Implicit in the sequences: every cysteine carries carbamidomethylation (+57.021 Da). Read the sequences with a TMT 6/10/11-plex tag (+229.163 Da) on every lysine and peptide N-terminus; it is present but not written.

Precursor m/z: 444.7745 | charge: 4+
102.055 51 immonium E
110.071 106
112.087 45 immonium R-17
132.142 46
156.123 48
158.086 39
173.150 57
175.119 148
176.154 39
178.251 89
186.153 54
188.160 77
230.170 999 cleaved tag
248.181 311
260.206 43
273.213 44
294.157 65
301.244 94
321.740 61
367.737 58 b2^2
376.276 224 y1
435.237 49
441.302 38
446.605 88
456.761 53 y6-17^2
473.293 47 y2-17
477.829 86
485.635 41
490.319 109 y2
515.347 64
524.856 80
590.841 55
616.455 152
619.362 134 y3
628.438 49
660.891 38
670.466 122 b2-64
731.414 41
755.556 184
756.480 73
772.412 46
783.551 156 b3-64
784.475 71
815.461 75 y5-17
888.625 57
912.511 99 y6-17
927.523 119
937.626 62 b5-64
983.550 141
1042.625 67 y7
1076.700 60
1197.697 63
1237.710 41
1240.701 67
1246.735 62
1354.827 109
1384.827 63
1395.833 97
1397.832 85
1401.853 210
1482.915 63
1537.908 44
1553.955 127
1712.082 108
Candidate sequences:
1. M(+15.99)KLPGRENK (prob. 90%)
Error: -0.4 ppm; Matched intensity: 37%; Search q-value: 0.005; Protein: Large ribosomal subunit protein eL18 (RPL18, Q07020); Location: 70-78; Organism: Homo sapiens; Residues whose order the peaks leave open: M1-K2, L3-R6

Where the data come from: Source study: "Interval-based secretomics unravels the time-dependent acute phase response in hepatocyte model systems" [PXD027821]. Sample origin: Homo sapiens. The sample: material: secretome (cell culture supernatant). Enzyme: trypsin. Source instrument: Q Exactive.